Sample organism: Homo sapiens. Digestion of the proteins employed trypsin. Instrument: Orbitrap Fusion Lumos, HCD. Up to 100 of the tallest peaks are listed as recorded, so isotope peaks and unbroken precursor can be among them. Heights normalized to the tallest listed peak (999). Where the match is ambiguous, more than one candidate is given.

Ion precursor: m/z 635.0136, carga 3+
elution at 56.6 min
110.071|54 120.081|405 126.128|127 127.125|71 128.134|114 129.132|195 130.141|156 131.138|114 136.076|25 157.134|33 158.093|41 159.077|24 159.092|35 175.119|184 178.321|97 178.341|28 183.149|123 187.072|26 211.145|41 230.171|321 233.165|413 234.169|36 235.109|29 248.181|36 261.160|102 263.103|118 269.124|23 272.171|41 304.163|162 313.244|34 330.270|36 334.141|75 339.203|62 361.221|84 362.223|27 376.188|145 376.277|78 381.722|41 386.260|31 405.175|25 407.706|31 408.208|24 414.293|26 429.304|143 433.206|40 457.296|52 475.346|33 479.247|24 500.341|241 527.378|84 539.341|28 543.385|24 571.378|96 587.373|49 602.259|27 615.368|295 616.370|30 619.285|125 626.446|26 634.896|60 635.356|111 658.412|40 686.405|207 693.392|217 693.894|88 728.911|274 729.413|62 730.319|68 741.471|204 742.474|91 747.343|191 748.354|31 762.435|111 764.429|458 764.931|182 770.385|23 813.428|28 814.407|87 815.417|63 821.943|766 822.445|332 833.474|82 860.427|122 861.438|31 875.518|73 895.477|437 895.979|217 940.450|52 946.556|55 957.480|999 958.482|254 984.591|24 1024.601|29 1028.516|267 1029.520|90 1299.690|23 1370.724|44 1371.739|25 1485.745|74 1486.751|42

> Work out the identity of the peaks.
120.081 -> F immonium; 126.128 -> reporter; 127.125 -> reporter; 128.134 -> reporter; 129.132 -> reporter; 130.141 -> reporter; 131.138 -> reporter; 158.093 -> y1-17; 159.077 -> int. DA-28; 159.092 -> W immonium; 175.119 -> y1; 183.149 -> int. PI-28; 187.072 -> int. DA; 211.145 -> int. PI; 230.171 -> tag ion; 233.165 -> a2; 234.169 -> a2 iso1; 235.109 -> int. FD-28; 261.160 -> b2; 263.103 -> int. FD; 304.163 -> y2; 334.141 -> int. FDA; 339.203 -> int. PIQ; 376.188 -> b3; 405.175 -> int. FDAA; 429.304 -> int. AK[+229.1629]; 433.206 -> y3; 479.247 -> y7^2; 500.341 -> int. AAK[+229.1629]; 571.378 -> int. AAK[+229.1629]A; 602.259 -> y4-17; 615.368 -> int. DAAK[+229.1629]; 616.370 -> int. DAAK[+229.1629] iso1; 619.285 -> y4; 693.392 -> y9^2; 693.894 -> y9^2 iso1; 728.911 -> y10^2; 729.413 -> y10^2 iso1; 730.319 -> y5-17; 747.343 -> y5; 764.429 -> y11^2; 764.931 -> y11^2 iso1; 813.428 -> y12-17^2; 821.943 -> y12^2; 822.445 -> y12^2 iso1; 860.427 -> y6; 861.438 -> y6 iso1; 875.518 -> b6; 895.477 -> y13^2; 895.979 -> y13^2 iso1; 940.450 -> y7-17; 946.556 -> b7; 957.480 -> y7; 958.482 -> y7 iso1; 1028.516 -> y8; 1029.520 -> y8 iso1

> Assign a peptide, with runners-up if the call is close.
IFDAAK[+229.1629]APIQWEER, probability 99%

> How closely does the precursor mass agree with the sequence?
Calculated m/z: 635.0140; error: -0.7 ppm.

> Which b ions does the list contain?
b2, b3, b6 and b7.

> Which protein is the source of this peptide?
Isocitrate dehydrogenase [NAD] subunit alpha, mitochondrial (IDH3A, P50213), residues 53 to 66.

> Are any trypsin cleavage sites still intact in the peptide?
The number of missed sites is 1: after K6.